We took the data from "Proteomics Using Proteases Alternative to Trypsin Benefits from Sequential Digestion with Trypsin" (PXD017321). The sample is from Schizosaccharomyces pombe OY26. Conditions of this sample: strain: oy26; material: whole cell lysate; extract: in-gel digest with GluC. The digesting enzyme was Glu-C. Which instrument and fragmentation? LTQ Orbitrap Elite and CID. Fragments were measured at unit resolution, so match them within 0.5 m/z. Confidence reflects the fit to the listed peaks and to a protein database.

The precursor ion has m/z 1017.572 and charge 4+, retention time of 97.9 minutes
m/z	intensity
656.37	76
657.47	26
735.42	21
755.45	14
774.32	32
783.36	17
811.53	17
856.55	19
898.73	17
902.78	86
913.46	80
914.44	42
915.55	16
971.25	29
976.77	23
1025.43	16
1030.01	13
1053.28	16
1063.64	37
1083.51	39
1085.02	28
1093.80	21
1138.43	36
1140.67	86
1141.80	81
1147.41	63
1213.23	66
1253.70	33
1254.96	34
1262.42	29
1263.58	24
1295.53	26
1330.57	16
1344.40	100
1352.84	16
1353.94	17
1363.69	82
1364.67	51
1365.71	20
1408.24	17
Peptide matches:
1) AIDSIEPPARPTDKPLRLPLQDVYKIGGIGTVPVGRVE - high
Calculated mass: 4066.2579 Da | Intensity explained: 43% | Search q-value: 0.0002
What each peak is: 1140.67 = y12+, 1363.69 = b13+, 913.46 = y9+, 656.37 = y6+, 1364.67 = b13+ isotope, 914.44 = y9+ isotope, 1083.51 = y11+, 1253.70 = y13+, 1262.42 = b23++, 657.47 = y6+ isotope, 976.77 = b26+++, 856.55 = y8+, 1408.24 = b25++, 1352.84 = y25++, 755.45 = y7+